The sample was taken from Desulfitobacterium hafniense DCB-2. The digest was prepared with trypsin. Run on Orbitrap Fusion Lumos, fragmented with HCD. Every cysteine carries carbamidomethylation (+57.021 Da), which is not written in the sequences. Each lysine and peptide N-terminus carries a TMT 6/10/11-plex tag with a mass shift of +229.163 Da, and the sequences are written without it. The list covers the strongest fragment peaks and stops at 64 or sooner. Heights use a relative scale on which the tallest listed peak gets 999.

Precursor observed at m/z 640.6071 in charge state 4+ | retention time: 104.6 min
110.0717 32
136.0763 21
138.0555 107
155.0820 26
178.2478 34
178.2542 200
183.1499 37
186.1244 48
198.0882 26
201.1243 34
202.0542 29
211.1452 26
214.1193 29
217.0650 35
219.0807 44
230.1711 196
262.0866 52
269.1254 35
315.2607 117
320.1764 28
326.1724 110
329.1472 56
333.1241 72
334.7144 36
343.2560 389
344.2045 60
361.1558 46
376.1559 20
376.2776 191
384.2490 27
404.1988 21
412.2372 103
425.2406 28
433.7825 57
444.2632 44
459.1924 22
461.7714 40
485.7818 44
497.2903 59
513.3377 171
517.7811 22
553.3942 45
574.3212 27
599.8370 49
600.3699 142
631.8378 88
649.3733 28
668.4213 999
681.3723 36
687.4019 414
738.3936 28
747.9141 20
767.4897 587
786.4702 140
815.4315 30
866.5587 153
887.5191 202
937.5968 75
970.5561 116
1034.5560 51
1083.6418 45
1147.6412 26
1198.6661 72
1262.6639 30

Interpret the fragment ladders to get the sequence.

Neutral mass 2558.399 Da (precursor m/z 640.6071, 4+).

y series, read from the C-terminus, starting from water plus a proton (19.018):
y1 376.2776: +357.2598 = K(+229.16)
y2 513.3377: +137.0601 = H
y3 600.3699: +87.0322 = S
y4 687.4019: +87.0320 = S
y5 786.4702: +99.0683 = V
y6 887.5191: +101.0489 = T
y7 1034.5560: +147.0369 = M(+15.99)
y8 1147.6412: +113.0852 = L/I
y9 1262.6639: +115.0227 = D
Whole peptide (MH+) minus the last y ion: 1296.74 = a gap, not read here

Series: b; read from: N-terminus; start: a proton (1.007):
b1 343.2560: +342.2487 = L/I with the terminal +229.16
b3 553.3942: +210.1382 = a gap that may be L/I + P (this step gives no order)
b4 668.4213: +115.0271 = D
b5 767.4897: +99.0684 = V
b6 866.5587: +99.0690 = V
b7 937.5968: +71.0381 = A
b9 1198.6661: +261.0693 = a gap that may be C(+57.02) + T, or M(+15.99) + N (this step gives no order)

Joining the ladders at b 1198.6661 and y 1262.6639: 99.08 = V

Sequence with mass gaps: L{210.1382}DVVA{261.0693}VDLM[Oxidation]TVSSHK. L stands for leucine or isoleucine, which have the same mass.

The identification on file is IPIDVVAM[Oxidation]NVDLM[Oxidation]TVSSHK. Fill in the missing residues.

- PI: calculated 210.137, observed 210.1382
- M[Oxidation]N: calculated 261.078, observed 261.0693
Calculated mass 2558.385 Da; observed 2558.399 Da.

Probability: 99%
Assigned peaks: {"110.0717": "immonium H", "183.1499": "internal PI-CO", "186.1244": "internal NV-CO", "201.1243": "internal TV", "211.1452": "internal PI", "214.1193": "internal NV", "219.0807": "internal AM[Oxidation]", "230.1711": "cleaved tag", "262.0866": "internal M[Oxidation]N", "315.2607": "a1", "326.1724": "internal PID", "329.1472": "internal NVD", "333.1241": "internal AM[Oxidation]N", "343.2560": "b1", "344.2045": "y4^2", "361.1558": "internal M[Oxidation]NV", "376.1559": "internal DLM[Oxidation]", "376.2776": "y1", "425.2406": "internal PIDV", "444.2632": "y6^2", "485.7818": "y7-CH4SO^2", "513.3377": "y2", "517.7811": "y7^2", "553.3942": "b3", "574.3212": "y8^2", "599.8370": "y9-CH4SO^2", "600.3699": "y3", "631.8378": "y9^2", "649.3733": "y10-CH4SO^2", "668.4213": "b4", "681.3723": "y10^2", "687.4019": "y4", "738.3936": "y11^2", "767.4897": "b5", "786.4702": "y5", "866.5587": "b6", "887.5191": "y6", "937.5968": "b7", "970.5561": "y7-CH4SO", "1034.5560": "y7", "1083.6418": "y8-CH4SO", "1147.6412": "y8", "1198.6661": "b9", "1262.6639": "y9"}